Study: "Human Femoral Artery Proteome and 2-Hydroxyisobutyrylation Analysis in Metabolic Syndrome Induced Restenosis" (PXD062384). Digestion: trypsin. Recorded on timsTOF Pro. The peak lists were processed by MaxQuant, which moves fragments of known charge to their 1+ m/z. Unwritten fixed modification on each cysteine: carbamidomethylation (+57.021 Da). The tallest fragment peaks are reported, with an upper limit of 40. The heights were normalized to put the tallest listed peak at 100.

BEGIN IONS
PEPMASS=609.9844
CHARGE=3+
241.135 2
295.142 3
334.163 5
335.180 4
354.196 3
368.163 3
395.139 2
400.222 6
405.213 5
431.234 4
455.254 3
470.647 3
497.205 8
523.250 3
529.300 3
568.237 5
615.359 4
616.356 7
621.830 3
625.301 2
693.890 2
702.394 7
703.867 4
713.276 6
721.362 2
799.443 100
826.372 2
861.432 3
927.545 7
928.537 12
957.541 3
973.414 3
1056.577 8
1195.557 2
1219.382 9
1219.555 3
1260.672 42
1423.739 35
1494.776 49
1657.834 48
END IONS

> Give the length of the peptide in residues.
16 amino acid residues.

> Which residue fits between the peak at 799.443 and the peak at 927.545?
The step is 128.102; lysine (K) has residue mass 128.095 and matches it.

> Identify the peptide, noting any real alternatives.
GIYAYGFEKPSAIQQR
Estimated confidence: 99%

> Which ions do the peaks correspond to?
368.163	YGF internal
400.222	y7 2+
405.213	b4
431.234	y3
497.205	YGFE internal
615.359	y5
621.830	y11-H2O 2+
625.301	b6
702.394	y6
703.867	y12-NH3 2+
799.443	y7
927.545	y8
1056.577	y9
1260.672	y11
1423.739	y12
1494.776	y13
1657.834	y14

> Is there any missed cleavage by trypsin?
None present.

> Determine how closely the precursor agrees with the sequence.
The theoretical value, m/z 609.9845, yields a relative error of -0.1 ppm.